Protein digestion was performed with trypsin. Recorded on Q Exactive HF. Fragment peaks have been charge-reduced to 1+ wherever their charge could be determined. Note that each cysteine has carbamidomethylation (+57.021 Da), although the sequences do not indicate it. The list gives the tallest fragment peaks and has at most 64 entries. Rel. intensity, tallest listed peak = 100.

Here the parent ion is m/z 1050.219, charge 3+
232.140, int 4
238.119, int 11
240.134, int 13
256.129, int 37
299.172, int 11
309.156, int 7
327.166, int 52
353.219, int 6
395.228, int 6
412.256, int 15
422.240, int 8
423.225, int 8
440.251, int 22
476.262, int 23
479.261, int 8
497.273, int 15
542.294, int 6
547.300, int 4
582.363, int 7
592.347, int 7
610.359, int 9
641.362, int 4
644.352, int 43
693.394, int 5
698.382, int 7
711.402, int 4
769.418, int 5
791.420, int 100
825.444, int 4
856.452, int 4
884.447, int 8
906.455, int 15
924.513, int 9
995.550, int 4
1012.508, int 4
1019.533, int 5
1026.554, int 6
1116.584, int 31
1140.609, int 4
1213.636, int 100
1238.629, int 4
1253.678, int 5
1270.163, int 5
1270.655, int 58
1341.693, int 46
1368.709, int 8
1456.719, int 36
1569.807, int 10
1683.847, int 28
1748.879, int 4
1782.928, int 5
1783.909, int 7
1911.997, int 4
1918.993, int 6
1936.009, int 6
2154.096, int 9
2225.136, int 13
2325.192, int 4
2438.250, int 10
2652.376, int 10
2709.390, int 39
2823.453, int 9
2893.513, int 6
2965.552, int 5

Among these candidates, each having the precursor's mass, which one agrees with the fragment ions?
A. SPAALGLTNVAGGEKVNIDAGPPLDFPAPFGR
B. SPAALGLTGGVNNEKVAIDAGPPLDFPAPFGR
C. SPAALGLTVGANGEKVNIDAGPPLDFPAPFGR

A
The b and y ions that match come to 33 for A, 28 for B and 28 for C.

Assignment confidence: 0.99
Peak labels: 232.140 y2 | 238.119 b3-H2O | 240.134 int PAA | 256.129 b3 | 299.172 a4 | 309.156 b4-H2O | 327.166 b4 | 353.219 int PAAL | 412.256 a5 | 422.240 b5-H2O | 423.225 int PPLD | 440.251 b5 | 476.262 y4 | 479.261 b6-H2O | 497.273 b6 | 547.300 y5 | 582.363 a7 | 592.347 b7-H2O | 610.359 b7 | 644.352 y6 | 693.394 b8-H2O | 711.402 b8 | 791.420 y7 | 825.444 b9 | 906.455 y8 | 924.513 b10 | 995.550 b11 | 1019.533 y9 | 1116.584 y10 | 1213.636 y11 | 1238.629 b14 | 1270.163 y25^2 | 1270.655 y12 | 1341.693 y13 | 1456.719 y14 | 1569.807 y15 | 1683.847 y16 | 1782.928 y17 | 1918.993 b21-NH3 | 1936.009 b21 | 2154.096 y21 | 2225.136 y22 | 2438.250 y24 | 2652.376 y26 | 2709.390 y27 | 2893.513 y29